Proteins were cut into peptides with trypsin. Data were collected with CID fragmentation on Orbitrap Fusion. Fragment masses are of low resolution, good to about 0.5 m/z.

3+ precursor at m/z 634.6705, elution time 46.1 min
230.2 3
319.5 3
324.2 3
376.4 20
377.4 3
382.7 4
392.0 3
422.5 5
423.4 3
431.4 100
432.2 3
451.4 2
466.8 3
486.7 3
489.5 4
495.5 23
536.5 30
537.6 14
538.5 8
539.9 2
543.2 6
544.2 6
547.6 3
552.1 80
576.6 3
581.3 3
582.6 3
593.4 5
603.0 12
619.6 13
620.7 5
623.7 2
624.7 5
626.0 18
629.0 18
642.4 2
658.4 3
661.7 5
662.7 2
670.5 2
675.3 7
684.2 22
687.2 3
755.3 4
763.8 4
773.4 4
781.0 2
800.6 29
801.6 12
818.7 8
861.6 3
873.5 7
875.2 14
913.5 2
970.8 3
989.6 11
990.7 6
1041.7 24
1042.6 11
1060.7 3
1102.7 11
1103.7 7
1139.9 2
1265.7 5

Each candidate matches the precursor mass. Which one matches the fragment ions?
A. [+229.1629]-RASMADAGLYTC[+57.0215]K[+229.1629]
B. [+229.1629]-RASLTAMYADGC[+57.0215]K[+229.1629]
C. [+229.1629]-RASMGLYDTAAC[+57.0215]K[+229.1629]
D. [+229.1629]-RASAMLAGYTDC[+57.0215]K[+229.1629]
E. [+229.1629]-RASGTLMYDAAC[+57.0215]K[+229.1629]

Pick A, [+229.1629]-RASMADAGLYTC[+57.0215]K[+229.1629].

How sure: 0.99
Interpreted peaks:
* 376.4 = y1
* 377.4 = y1 13C
* 431.4 = b6^2+
* 466.8 = b7^2+
* 495.5 = b8^2+
* 536.5 = y2
* 537.6 = y2 13C
* 552.1 = b9^2+
* 629.0 = precursor-H2O^3+
* 684.2 = b11^2+
* 800.6 = y4
* 801.6 = y4 13C
* 861.6 = b6
* 913.5 = y5
* 970.8 = y6
* 989.6 = b8
* 990.7 = b8 13C
* 1041.7 = y7
* 1042.6 = y7 13C
* 1102.7 = b9
* 1103.7 = b9 13C
* 1265.7 = b10